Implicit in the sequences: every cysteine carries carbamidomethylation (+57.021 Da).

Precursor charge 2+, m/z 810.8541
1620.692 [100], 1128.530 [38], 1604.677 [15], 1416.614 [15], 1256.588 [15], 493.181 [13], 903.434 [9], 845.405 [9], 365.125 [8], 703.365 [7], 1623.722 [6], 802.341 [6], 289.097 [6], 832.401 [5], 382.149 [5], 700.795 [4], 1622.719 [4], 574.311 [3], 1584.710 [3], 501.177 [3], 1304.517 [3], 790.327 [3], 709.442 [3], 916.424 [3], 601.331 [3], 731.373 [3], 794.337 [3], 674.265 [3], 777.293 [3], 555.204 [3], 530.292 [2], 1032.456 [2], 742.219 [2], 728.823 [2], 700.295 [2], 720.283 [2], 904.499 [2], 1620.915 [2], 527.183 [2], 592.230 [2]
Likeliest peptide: GFCQPDADEAAAAAAR (confidence 90%)
Modifications: only the fixed ones
Error: -3.8 ppm
Matched intensity: 67%
Bond coverage: 7 of 15
Source protein: DUF1742-domain-containing protein (PDIGIT_LOCUS11720, A0A9W4UMB6)
Protein positions: 51-66
Precursor neutral mass: 1619.694 Da
Assignments:
1620.692	parent
1128.530	y12
1416.614	y14
1256.588	y13
493.181	b4
845.405	y9
365.125	b3
802.341	parent-17^2
501.177	internal-CQPD
1304.517	b13
601.331	y7
530.292	y6
700.295	y14-17^2

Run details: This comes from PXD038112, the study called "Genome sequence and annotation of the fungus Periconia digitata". In terms of species, the sample is from Periconia digitata. The sample: strain: Y3 (CNCM I-4278); material: mycelium. Proteolysis: trypsin. Acquisition instrument: timsTOF Pro.